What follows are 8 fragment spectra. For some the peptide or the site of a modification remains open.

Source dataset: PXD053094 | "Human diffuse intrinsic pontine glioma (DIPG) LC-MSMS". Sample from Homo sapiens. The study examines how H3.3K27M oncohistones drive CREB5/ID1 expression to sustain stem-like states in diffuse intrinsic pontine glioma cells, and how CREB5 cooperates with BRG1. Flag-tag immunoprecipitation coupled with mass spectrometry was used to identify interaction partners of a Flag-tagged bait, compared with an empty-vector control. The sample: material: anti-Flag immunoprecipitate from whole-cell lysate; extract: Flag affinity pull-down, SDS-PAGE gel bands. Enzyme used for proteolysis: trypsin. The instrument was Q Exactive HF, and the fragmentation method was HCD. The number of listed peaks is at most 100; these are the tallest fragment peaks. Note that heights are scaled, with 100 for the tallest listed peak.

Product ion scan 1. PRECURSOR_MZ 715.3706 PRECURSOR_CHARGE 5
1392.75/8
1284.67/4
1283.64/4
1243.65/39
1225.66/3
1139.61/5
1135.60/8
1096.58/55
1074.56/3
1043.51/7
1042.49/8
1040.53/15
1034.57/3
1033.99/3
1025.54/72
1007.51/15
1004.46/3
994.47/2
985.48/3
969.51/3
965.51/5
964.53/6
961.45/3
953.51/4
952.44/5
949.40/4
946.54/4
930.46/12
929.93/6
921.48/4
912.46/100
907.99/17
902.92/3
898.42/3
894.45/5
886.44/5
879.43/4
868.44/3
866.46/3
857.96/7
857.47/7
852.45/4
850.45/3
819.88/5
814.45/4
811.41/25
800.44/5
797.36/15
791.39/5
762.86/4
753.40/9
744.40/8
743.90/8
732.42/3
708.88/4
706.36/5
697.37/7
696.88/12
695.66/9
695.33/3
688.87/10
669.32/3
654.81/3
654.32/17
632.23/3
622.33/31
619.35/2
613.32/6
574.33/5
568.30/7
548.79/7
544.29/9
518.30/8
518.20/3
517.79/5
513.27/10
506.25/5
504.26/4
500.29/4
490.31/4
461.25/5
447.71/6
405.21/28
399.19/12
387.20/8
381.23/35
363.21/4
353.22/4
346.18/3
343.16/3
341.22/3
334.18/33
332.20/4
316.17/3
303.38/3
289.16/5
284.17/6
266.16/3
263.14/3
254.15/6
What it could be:
* KPGYHAPVALLNDIPQSTEQYDPFAEH[+57.0215]RPPK (0.25)
* KPGYHAPVALLNDIPQSTEQYDPFAE[+57.0215]HRPPK (0.10)
* something else (0.65)
Peak identities, taking the likeliest candidate: 1007.51: b(19)-H2O++, 688.87: b(13)++, 1042.49: y(17)++, 1135.60: y(9)+, 568.30: y(9)++, 857.96: b(16)++, 929.93: y(15)++, 461.25: b(9)++, 574.33: b(11)++, 517.79: b(10)++, 921.48: b(9)+, 762.86: y(12)-NH3++, 1034.57: b(10)+, 341.22: y(3)+, 695.33: y(17)+++, 1033.99: y(17)-NH3++, 850.45: b(8)+

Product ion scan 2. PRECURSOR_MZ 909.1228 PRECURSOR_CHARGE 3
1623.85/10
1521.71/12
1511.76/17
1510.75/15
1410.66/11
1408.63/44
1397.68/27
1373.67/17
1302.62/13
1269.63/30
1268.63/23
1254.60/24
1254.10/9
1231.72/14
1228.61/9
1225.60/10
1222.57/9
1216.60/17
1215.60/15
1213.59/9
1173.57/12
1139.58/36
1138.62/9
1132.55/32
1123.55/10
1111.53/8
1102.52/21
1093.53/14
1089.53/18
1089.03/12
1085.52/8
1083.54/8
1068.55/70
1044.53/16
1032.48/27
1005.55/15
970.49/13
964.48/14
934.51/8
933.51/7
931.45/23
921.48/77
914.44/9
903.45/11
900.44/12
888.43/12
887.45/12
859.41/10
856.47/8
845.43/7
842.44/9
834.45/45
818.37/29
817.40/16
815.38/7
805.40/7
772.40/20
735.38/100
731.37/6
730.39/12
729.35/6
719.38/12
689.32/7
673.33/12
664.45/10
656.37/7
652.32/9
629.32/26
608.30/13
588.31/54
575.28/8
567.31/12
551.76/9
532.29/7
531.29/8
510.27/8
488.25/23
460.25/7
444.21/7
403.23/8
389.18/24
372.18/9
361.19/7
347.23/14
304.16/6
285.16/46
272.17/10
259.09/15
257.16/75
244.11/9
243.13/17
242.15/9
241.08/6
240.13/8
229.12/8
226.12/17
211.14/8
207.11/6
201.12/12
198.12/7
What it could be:
* [+57.0215]-NLPQYVSNELLEEAFSVFGQVER (0.60)
* something else (0.40)
Peak identities: 735.38: y(6)+, 921.48: y(8)+, 257.16: a(2)+, 1068.55: y(9)+, 588.31: y(5)+, 285.16: b(2)+, 834.45: y(7)+, 1139.58: y(10)+, 1269.63: y(11)+ iso1, 1397.68: y(12)+, 389.18: int. PQY, 1268.63: y(11)+, 488.25: int. PQYV, 1102.52: b(9)+, 772.40: b(6)+, 243.13: int. EL, 1216.60: b(10)+ iso1, 1511.76: y(13)+ iso1, 226.12: int. PQ, 1215.60: b(10)+, 259.09: int. EE, 1510.75: y(13)+, 201.12: int. VE-CO, 673.33: b(5)+, 903.45: parent-NH3+++, 1623.85: y(14)+, 859.41: b(7)+, 372.18: int. LEE, 403.23: y(3)+, 531.29: y(4)+, 575.28: int. PQYVS, 510.27: b(4)+, 211.14: int. LP, 229.12: int. VE, 198.12: int. PQ-CO, 689.32: int. PQYVSN, 241.08: int. EE-H2O, 304.16: y(2)+

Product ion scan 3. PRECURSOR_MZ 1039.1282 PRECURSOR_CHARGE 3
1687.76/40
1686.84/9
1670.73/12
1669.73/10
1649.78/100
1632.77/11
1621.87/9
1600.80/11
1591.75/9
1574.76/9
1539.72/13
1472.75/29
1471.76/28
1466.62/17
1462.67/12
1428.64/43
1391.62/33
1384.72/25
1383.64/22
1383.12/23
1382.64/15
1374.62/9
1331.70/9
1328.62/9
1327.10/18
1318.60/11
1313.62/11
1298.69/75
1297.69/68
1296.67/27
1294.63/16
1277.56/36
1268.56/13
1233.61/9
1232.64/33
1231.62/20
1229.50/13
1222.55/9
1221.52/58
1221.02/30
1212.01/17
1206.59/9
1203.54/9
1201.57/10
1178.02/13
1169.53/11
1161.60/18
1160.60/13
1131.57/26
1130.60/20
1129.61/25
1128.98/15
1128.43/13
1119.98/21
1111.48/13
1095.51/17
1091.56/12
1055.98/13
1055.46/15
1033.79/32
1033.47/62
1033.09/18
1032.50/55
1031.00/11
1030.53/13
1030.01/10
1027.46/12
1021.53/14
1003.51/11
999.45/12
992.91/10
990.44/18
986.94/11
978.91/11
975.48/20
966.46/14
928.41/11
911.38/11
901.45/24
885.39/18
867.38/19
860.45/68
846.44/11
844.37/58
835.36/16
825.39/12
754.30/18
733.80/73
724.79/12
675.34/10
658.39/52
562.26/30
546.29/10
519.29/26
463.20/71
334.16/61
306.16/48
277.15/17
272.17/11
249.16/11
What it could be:
* FWEVISDEHGIDPSGNYVGDSDLQLER with a calcium ion in place of two protons (+37.947 Da); the site is not settled (0.90)
Source protein: Tubulin beta-3 chain (TUBB3, Q13509)
Protein positions: 20-46
Peak identities: 1649.78: y(15)+, 733.80: b(12)++, 463.20: b(3)+, 860.45: y(7)+, 334.16: b(2)+, 1221.52: y(22)++ iso1, 1032.50: y(9)+, 658.39: y(5)+, 306.16: a(2)+, 1277.56: y(23)++, 1391.62: y(25)++, 562.26: b(4)+, 1221.02: y(22)++, 1131.57: y(10)+, 1119.98: y(20)++, 975.48: y(8)+, 1327.10: y(24)++, 1212.01: y(22)-H2O++, 1294.63: y(11)+, 1055.46: y(19)++, 1268.56: y(23)-H2O++, 1111.48: y(20)-NH3++, 1229.50: b(22)++, 724.79: b(12)-H2O++, 825.39: y(15)++, 911.38: b(16)++, 1313.62: b(11)+, 986.94: y(18)++, 1632.77: y(15)-NH3+, 992.91: b(17)++

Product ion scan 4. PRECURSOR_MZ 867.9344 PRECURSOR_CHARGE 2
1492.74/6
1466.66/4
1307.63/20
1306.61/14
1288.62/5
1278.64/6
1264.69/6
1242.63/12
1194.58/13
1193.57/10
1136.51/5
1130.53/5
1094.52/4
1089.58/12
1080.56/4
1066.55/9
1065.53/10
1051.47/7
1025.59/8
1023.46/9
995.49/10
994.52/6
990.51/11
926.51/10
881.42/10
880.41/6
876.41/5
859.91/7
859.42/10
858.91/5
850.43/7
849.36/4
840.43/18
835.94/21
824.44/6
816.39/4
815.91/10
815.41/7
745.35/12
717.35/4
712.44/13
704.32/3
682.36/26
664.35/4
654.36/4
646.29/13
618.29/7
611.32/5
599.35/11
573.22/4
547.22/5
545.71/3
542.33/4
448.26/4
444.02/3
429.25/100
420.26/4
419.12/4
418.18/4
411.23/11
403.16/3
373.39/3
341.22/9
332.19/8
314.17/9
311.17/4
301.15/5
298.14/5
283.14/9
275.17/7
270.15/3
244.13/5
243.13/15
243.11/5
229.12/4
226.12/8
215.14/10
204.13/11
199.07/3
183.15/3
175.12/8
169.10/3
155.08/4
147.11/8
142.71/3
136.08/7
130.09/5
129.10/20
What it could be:
* KDC[+71.0371]EVVMM[+15.9949]IGLPGAGK (0.70)
* KDC[+71.0371]EVVM[+15.9949]MIGLPGAGK (0.20)
Source protein: Heterogeneous nuclear ribonucleoprotein U (HNRNPU, Q00839)
Protein positions: 495-510
Peak identities, taking the likeliest candidate: 429.25: y(5)+, 835.94: parent-CH4SO++, 129.10: y(1)-H2O+, 1306.61: b(11)+, 712.44: y(8)+, 646.29: b(5)+, 745.35: b(6)+, 1242.63: b(11)-CH4SO+, 1089.58: y(11)+, 990.51: y(10)+, 599.35: y(7)+, 204.13: y(2)+, 859.42: parent-NH3++, 283.14: int. PGAG, 226.12: b(2)-H2O+, 1025.59: y(11)-CH4SO+, 147.11: y(1)+, 332.19: y(4)+, 275.17: y(3)+, 618.29: a(5)+, 1278.64: a(11)+, 547.22: b(4)+, 244.13: b(2)+, 1288.62: b(11)-H2O+, 1136.51: b(9)+, 130.09: y(1)-NH3+, 418.18: b(3)+, 542.33: y(6)+, 419.12: int. DC[+71.0371]E

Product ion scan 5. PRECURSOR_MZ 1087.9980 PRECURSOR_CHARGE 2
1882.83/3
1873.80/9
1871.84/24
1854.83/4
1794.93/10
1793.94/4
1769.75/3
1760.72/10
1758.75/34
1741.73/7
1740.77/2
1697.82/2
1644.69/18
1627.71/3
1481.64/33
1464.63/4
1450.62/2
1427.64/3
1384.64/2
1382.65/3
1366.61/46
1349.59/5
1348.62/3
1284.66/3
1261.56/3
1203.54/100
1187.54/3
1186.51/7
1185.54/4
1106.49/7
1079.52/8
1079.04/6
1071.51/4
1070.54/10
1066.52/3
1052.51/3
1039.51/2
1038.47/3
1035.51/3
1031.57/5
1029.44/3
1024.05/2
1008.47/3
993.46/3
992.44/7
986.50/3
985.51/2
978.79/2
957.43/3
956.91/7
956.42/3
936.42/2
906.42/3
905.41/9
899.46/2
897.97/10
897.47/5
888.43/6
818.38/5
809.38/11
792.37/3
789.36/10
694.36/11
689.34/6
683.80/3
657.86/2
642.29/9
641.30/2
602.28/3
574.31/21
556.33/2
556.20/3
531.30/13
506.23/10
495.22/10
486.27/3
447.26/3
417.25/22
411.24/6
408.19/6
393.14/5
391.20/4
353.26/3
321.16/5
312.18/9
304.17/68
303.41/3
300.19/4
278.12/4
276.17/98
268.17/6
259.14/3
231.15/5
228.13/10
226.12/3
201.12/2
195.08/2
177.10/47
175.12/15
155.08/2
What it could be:
* [+57.0215]-FVINYDYPNSSEDYVHR (0.75)
* something else (0.25)
Peak identities: 1203.54: y(10)+, 276.17: a(2)+, 304.17: b(2)+, 177.10: a(1)+, 1366.61: y(11)+, 1758.75: y(14)+, 1481.64: y(12)+, 1871.84: y(15)+, 417.25: b(3)+, 574.31: y(4)+, 1644.69: y(13)+, 175.12: y(1)+, 531.30: b(4)+, 809.38: b(6)+, 694.36: b(5)+, 506.23: int. INYD, 228.13: int. IN, 312.18: y(2)+, 905.41: y(7)+, 992.44: y(8)+, 1186.51: y(10)-NH3+, 1741.73: y(14)-NH3+, 1106.49: y(9)+, 689.34: y(5)+, 411.24: y(3)+, 1349.59: y(11)-NH3+, 393.14: int. NYD, 818.38: y(6)+, 278.12: int. NY, 1464.63: y(12)-NH3+, 1185.54: y(10)-H2O+, 391.20: int. INY, 683.80: y(11)++, 1348.62: y(11)-H2O+, 602.28: y(10)++, 792.37: b(6)-NH3+, 556.20: int. NYDY, 936.42: y(15)++

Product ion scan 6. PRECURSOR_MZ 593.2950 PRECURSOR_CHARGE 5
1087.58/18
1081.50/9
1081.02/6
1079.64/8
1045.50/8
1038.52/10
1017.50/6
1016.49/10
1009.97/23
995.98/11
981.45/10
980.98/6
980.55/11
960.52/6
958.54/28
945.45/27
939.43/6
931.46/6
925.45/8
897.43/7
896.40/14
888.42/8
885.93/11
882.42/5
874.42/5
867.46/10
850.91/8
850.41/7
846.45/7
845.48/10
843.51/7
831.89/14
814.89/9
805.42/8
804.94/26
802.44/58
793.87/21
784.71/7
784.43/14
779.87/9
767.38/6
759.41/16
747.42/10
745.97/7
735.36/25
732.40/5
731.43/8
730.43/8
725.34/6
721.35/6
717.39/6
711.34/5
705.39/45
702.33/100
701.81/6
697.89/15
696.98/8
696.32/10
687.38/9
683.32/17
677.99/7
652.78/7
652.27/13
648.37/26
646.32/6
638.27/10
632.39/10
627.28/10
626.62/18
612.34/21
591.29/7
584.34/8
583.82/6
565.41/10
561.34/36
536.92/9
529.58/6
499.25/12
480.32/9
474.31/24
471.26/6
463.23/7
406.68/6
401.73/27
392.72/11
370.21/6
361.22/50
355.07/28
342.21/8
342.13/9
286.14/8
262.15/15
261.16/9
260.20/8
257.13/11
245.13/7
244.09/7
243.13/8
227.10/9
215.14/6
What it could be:
* AAGGIELFVGGIGPDGHIAFNEPGSSLVSR + a calcium ion in place of two protons (+37.947 Da) (site open) (0.90)
Source protein: Glucosamine-6-phosphate deaminase 1 (GNPDA1, P46926)
Protein positions: 127-156
Peak identities: 702.33: y(21)+++, 802.44: y(8)+, 361.22: y(3)+, 705.39: y(7)+, 561.34: y(5)+, 401.73: y(8)++, 648.37: y(6)+, 735.36: y(22)+++, 474.31: y(4)+, 612.34: b(7)+, 793.87: b(17)++, 626.62: y(18)+++, 683.32: y(20)+++, 759.41: b(8)+, 262.15: y(2)+, 784.43: y(8)-H2O+, 499.25: b(6)+, 392.72: y(8)-H2O++, 995.98: y(19)++, 257.13: b(4)+, 885.93: b(19)++, 1016.49: b(21)++, 687.38: y(7)-H2O+, 227.10: int. EP, 342.21: a(5)+, 243.13: int. IE, 850.91: b(18)++ iso1, 245.13: y(2)-NH3+, 244.09: int. NE, 850.41: b(18)++, 939.43: y(18)++, 370.21: b(5)+, 1081.02: b(22)++, 215.14: int. IE-CO, 471.26: a(6)+

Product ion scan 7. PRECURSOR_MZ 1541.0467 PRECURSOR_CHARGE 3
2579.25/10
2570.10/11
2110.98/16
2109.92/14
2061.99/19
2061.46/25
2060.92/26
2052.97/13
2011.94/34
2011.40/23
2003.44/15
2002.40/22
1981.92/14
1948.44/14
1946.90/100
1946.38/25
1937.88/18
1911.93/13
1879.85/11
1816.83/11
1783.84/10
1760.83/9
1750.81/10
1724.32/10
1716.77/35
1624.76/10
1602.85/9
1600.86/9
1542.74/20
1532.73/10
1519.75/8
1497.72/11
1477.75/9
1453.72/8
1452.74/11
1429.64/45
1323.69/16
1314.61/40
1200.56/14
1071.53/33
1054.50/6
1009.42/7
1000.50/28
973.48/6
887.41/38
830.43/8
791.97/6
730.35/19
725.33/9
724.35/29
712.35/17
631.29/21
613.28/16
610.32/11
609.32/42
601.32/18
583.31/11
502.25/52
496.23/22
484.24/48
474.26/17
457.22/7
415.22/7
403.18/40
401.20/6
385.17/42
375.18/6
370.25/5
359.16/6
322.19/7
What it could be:
* VSDTVVEPYNATLSIHQLVENTDETYC[+57.0215]IDNEALYDIC[+57.0215]FR[+14.0157] (0.35)
* something else (0.65)
Peak identities: 1946.90: y(32)++ iso1, 502.25: b(5)+, 484.24: b(5)-H2O+, 1429.64: y(11)+, 385.17: b(4)-H2O+, 609.32: y(4)+, 1314.61: y(10)+, 403.18: b(4)+, 887.41: y(6)+, 1071.53: y(8)+, 724.35: y(5)+, 1000.50: y(7)+, 1946.38: y(32)++, 2002.40: y(33)-NH3++, 496.23: y(3)+, 1542.74: y(12)+, 730.35: b(7)+, 601.32: b(6)+, 1937.88: y(32)-NH3++, 712.35: b(7)-H2O+, 474.26: a(5)+, 1200.56: y(9)+, 583.31: b(6)-H2O+, 1750.81: y(29)-NH3++, 415.22: int. DTVV, 1054.50: y(8)-NH3+

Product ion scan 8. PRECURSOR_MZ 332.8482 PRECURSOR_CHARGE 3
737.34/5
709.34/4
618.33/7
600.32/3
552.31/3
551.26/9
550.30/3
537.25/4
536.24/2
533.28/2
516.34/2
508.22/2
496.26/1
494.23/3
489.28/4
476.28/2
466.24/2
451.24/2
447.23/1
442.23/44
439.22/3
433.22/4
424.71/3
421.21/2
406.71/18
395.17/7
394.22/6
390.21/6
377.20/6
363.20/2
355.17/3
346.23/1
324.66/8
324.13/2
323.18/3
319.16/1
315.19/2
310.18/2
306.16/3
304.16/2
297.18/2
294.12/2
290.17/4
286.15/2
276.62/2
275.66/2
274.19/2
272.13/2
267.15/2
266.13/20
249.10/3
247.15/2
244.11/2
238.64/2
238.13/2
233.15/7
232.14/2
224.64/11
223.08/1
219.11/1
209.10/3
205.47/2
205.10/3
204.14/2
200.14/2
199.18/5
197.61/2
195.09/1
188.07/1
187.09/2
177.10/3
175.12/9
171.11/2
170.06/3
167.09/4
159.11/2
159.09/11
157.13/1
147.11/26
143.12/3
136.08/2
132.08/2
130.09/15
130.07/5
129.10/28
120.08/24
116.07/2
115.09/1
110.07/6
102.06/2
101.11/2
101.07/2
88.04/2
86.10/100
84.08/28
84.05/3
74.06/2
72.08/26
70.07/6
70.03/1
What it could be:
* LAH[+57.0215]EVGWK (0.75)
* something else (0.25)
Peak identities: 86.10: immonium L/I, 442.23: y(7)++, 129.10: y(1)-H2O+, 84.08: immonium K-NH3, 72.08: immonium V, 147.11: y(1)+, 266.13: int. AH[+57.0215], 406.71: y(6)++, 130.09: y(1)-NH3+, 159.09: immonium W, 618.33: y(5)+, 395.17: int. AH[+57.0215]E, 390.21: y(3)+, 110.07: immonium H, 433.22: y(7)-H2O++, 489.28: y(4)+, 494.23: int. AH[+57.0215]EV, 84.05: immonium E-H2O, 600.32: y(5)-H2O+, 304.16: b(5)++, 238.13: int. AH[+57.0215]-CO, 102.06: immonium E, 244.11: int. GW, 324.13: int. H[+57.0215]E, 74.06: y(1)++, 101.11: immonium K, 157.13: a(2)+